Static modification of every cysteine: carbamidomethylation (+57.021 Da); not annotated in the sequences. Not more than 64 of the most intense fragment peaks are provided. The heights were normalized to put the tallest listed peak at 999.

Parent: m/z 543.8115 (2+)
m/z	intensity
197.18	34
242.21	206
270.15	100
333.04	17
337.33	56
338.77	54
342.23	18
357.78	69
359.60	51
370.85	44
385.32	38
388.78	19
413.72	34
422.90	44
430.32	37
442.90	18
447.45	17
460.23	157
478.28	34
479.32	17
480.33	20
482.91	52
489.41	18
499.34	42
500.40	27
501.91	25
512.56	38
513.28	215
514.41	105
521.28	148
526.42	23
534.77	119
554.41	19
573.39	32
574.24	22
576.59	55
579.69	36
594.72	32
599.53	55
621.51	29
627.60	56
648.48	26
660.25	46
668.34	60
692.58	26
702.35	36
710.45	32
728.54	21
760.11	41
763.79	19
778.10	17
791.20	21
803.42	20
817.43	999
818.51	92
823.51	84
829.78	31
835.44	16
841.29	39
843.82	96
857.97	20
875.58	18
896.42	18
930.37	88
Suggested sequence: RLDELERR
Match confidence: 0.75
Observed mass: 1085.608 Da
Annotation: 460.23 = y3, 573.39 = y4, 702.35 = y5, 817.43 = y6, 930.37 = y7, 270.15 = b2, 385.32 = b3, 242.21 = a2, 534.77 = parent-18(2+), 818.51 = y6 M+1

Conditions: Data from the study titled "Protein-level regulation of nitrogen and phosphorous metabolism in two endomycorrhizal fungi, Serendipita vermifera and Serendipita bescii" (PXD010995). The sample derives from Serendipita vermifera MAFF 305830. The study characterises how two endomycorrhizal Serendipitaceae fungi, Serendipita vermifera and Serendipita bescii, respond at the protein level to nitrogen or phosphorus starvation in vitro. Each fungus was grown in control, nitrogen-starved and phosphorus-starved conditions in biological triplicate, and the culture supernatant proteome was profiled, mostly with duplicate injections. Experimental condition: method: 2D LC-MS/MS, LTQ Orbitrap. Cleavage enzyme: trypsin. Fragment masses are of low resolution, good to about 0.5 m/z.